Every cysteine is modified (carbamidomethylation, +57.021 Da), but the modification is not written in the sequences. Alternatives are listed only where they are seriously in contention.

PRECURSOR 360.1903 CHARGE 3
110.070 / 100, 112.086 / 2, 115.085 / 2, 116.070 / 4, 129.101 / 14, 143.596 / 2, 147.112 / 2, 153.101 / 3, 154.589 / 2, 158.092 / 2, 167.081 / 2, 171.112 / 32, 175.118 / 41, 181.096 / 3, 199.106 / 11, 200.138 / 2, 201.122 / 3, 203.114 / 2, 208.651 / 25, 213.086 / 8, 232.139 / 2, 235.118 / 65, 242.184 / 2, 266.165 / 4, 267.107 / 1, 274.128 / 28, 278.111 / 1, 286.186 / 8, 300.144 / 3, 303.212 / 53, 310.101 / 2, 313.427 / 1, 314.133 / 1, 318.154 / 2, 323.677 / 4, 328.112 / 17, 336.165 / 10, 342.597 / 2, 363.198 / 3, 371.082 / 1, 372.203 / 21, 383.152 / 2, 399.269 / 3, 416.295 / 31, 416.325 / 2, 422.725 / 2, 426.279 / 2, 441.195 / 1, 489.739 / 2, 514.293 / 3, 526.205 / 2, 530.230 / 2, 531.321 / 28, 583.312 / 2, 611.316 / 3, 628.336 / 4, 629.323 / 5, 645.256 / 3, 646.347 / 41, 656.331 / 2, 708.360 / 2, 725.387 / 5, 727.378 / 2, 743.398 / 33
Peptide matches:
* HPTPN(deam)DIKR (prob. 0.99)
Modifications: deamidation on N5; Molecular formula: C46H75N15O15; Theoretical neutral mass: 1077.5567 Da; Precursor error: -7.1 ppm; Share of listed intensity explained: 86%; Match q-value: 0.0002; Source protein: Peptidase family M1, membrane alanine aminopeptidase (Fjoh_1191, A5FKP8); Position in protein: 498-506; Species: Flavobacterium johnsoniae; Neutral mass: 1077.549 Da; Order taken from the database: H1-P2
Peak assignments:
110.070: imm H
112.086: imm R-NH3
143.596: y2-NH3^2
158.092: y1-NH3
171.112: int(PT-CO)
175.118: y1
181.096: int(PT-H2O)
199.106: int(PT)
200.138: y3-NH3^2
208.651: y3^2
213.086: int(PN(deam))
235.118: b2
242.184: int(IK)
266.165: y4^2
286.186: y2-NH3
303.212: y2
314.133: int(TPN(deam))
318.154: b3-H2O
323.677: y5^2
328.112: int(PN(deam)D)
336.165: b3
363.198: y6-H2O^2
372.203: y6^2
399.269: y3-NH3
416.295: y3
422.725: y7^2
441.195: int(PN(deam)DI)
514.293: y4-NH3
530.230: b5-H2O
531.321: y4
628.336: y5-H2O
629.323: y5-NH3
645.256: b6-H2O
646.347: y5
725.387: y6-H2O
743.398: y6

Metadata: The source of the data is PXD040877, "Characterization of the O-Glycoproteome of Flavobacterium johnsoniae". The sample was prepared from Flavobacterium johnsoniae UW101. Experimental condition: strain: UW101; material: soluble fraction; extract: SDS-PAGE gel bands, trypsin digest. Proteins were digested with trypsin. Mass spectrometer: Orbitrap Fusion Lumos.